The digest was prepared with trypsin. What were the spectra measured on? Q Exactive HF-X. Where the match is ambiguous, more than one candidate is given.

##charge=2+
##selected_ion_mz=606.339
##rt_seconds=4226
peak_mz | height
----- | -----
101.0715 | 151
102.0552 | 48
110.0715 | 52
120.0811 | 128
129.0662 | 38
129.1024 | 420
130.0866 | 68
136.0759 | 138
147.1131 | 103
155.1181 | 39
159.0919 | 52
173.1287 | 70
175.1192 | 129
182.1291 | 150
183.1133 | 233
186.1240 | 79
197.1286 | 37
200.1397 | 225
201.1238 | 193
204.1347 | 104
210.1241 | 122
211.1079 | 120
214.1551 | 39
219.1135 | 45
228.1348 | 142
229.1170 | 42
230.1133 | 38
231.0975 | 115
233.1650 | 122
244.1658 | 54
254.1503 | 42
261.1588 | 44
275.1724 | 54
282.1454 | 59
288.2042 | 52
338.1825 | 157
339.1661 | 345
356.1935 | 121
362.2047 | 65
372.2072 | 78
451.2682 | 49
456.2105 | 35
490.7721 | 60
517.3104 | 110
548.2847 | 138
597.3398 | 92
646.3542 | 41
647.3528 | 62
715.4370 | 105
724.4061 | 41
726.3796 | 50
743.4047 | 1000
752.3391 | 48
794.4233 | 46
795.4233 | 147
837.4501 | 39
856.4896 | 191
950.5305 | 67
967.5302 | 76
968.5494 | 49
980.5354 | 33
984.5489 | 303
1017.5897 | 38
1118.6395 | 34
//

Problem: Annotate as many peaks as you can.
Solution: 175.12 -> y1 | 288.20 -> y2 | 517.31 -> y4 | 646.35 -> y5 | 743.40 -> y6 | 372.21 -> y6^2+ | 856.49 -> y7 | 984.55 -> y8 | 228.13 -> b2 | 356.19 -> b3 | 726.38 -> y6-NH3 | 967.53 -> y8-NH3 | 210.12 -> b2-H2O | 211.11 -> b2-NH3 | 338.18 -> b3-H2O | 339.17 -> b3-NH3 | 451.27 -> b4-H2O | 101.07 -> a1 | 200.14 -> a2 | 597.34 -> precursor-H2O^2+ | 230.11 -> TQ internal | 231.10 -> ET internal | 456.21 -> PETQ internal | 102.06 -> imm E

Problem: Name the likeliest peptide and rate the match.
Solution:
* QVQLPETQIR | confident

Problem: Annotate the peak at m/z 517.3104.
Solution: Peak at m/z 517.3104, assigned y4: the last 4 residues (TQIR), charge 1+.

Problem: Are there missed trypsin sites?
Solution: No missed sites.

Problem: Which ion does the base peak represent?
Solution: mz=743.4047; ion=y6; description=the last 6 residues (PETQIR), charge 1+

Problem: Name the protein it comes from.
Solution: Serine/threonine-protein phosphatase (DPMN_024906, A0A9D4LNB8, Dreissena polymorpha), residues 35 to 44.